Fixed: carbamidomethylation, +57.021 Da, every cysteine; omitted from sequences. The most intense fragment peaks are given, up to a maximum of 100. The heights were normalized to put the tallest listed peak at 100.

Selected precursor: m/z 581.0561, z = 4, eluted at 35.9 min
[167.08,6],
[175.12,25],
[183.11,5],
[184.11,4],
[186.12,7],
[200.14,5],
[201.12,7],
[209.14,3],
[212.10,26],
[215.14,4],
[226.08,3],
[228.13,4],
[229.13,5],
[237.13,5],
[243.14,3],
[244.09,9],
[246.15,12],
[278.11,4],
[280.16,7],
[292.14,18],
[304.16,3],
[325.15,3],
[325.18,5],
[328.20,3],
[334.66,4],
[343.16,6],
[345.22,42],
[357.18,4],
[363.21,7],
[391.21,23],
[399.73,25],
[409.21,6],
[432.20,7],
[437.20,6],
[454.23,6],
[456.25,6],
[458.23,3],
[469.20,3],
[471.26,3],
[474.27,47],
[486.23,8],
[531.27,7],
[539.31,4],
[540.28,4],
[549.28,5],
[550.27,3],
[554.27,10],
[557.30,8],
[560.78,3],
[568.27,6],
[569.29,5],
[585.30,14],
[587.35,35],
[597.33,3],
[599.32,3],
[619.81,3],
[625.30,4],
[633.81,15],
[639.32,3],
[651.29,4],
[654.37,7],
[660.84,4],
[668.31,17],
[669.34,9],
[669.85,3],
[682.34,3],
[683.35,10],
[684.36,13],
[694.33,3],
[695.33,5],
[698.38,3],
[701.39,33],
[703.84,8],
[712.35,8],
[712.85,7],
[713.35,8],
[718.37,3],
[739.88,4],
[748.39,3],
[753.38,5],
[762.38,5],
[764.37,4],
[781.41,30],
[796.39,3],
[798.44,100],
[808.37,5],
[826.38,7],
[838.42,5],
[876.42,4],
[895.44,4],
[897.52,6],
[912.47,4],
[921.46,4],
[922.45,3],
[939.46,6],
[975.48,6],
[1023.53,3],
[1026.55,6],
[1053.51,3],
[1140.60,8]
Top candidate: GTPGHVYNIGGKNEVPNLEVAR
Match probability: 0.99
Calculated mass: 2320.1924 Da | Share of listed intensity explained: 71% | Bonds covered: 14 of 21 | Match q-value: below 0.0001 | Protein match: NAD(P)-binding domain-containing protein (PHATRDRAFT_47152, B7G2N7) | Residues: 316-337 | Observed mass: 2320.195 Da | Residues the ladder does not order: G1-V6, Y7-N8
Peaks accounted for: 175.12 y(1) +R | 246.15 y(2) +A | 345.22 y(3) +V | 474.27 y(4) +E | 587.35 y(5) +L | 701.39 y(6) +N | 798.44 y(7) +P | 399.73 y(7)++ | 897.52 y(8) +V | 1026.55 y(9) +E | 1140.60 y(10) +N | 549.28 b(6) | 826.38 b(8) +YN | 939.46 b(9) +I | 1053.51 b(11) +GG | 712.85 b(14)++ +KNE | 762.38 b(15)++ +V | 229.13 y(2)-NH3 | 328.20 y(3)-NH3 | 456.25 y(4)-H2O | 684.36 y(6)-NH3 | 781.41 y(7)-NH3 | 391.21 y(7)-NH3++ | 432.20 b(5)-H2O | 531.27 b(6)-H2O | 694.33 b(7)-H2O | 808.37 b(8)-H2O | 921.46 b(9)-H2O | 639.32 b(13)-H2O++ | 703.84 b(14)-H2O++ | 228.13 a(3) | 184.11 internal PN-CO | 186.12 internal GK | 209.14 internal HV-CO | 212.10 internal PN | 226.08 internal NE-H2O | 237.13 internal HV | 244.09 internal NE | 278.11 internal YN | 292.14 internal PGH | 325.15 internal NEV-H2O | 325.18 internal PNL | 343.16 internal NEV | 454.23 internal PNLE | 471.26 internal KNEV | 554.27 internal PGHVY | 668.31 internal PGHVYN | 713.35 b(14)++ 13C

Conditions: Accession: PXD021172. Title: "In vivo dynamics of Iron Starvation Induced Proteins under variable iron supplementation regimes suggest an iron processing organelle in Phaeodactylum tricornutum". Sample species: Phaeodactylum tricornutum. Cells grown in Mf medium, then 3 days iron-deficient ± 1 µM Ga(III)-DFCH; sonication with digitonin, acetone precipitation, trypsin digestion, ZipTip desalting; nanoLC C18 50 cm, 2 h gradient, Q Exactive Plus, HCD Top20 DDA. Protein digestion was performed with trypsin. MS/MS acquired on Q Exactive Plus.